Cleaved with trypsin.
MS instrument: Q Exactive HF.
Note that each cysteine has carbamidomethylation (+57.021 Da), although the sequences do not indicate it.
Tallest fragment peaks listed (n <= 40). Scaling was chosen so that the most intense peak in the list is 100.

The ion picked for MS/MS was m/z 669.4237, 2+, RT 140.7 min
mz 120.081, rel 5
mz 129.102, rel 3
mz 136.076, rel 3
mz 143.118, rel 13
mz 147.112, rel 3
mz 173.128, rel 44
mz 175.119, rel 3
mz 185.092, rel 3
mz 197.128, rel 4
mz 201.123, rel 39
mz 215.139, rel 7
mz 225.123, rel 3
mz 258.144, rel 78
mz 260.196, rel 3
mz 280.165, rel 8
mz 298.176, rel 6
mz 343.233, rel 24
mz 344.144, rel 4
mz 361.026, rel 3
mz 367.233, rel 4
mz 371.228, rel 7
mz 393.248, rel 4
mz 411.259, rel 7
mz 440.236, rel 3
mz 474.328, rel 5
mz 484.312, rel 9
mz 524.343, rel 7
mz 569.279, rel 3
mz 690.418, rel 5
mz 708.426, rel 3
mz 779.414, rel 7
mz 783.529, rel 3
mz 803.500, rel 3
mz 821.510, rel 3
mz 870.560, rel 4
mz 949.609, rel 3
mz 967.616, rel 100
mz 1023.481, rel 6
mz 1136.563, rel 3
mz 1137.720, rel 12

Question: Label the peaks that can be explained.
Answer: y(1) 147.112; y(2) 260.196; y(4) 474.328; y(7) 783.529; y(8) 870.560; y(9) 967.616; y(9)^2 484.312; y(11) 1137.720; b(2) 201.123; b(3) 258.144; b(4) 371.228; y(1)-H2O 129.102; y(9)-H2O 949.609; a(2) 173.128; a(4) 343.233; int(PS) 185.092; int(PV) 197.128; int(TL) 215.139; int(IPS-H2O) 280.165; int(IPS) 298.176; int(VGIP) 367.233; int(IPSI) 411.259; int(PVTLL) 524.343

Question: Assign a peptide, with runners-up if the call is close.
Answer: TVGIPSIPVTLLK
Assignment confidence: 0.99